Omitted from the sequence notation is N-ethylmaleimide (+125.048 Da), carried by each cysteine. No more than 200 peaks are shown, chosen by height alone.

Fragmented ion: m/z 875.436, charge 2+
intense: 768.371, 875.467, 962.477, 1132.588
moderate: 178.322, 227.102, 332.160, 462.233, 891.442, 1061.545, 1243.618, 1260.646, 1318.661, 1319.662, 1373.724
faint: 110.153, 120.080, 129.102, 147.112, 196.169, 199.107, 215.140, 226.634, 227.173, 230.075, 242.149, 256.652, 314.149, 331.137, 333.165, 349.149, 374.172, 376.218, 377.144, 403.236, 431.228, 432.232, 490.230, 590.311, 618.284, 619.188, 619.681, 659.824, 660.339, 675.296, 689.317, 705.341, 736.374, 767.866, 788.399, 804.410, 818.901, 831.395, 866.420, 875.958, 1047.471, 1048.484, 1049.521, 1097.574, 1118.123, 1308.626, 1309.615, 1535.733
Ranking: {"GDGFLQAVASVDDVTQK": "99%"}
Neutral mass: 1748.857 Da | Residues the ladder does not order: G1-G3, D13-V14, T15-Q16
Fragment assignments: 147.11 (y1); 376.22 (y3); 590.31 (y5); 705.34 (y6); 804.41 (y7); 891.44 (y8); 962.48 (y9); 1061.55 (y10); 1132.59 (y11); 1260.65 (y12); 1373.72 (y13); 230.08 (b3); 377.14 (b4); 490.23 (b5); 618.28 (b6); 689.32 (b7); 788.40 (b8); 129.10 (y1-H2O); 1243.62 (y12-NH3); 349.15 (a4); 462.23 (a5); 866.42 (prec-H2O 2+); 242.15 (LQ internal); 120.08 (immonium F)

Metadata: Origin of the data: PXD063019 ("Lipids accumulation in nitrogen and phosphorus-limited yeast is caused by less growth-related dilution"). Species listed for the study: Yarrowia lipolytica and Rhodotorula toruloides. Sample details: strain: IFO0880; material: cells; method: label-free data-dependent acquisition, Orbitrap Fusion Lumos. Cleavage enzyme: trypsin. Ions fragmented via HCD.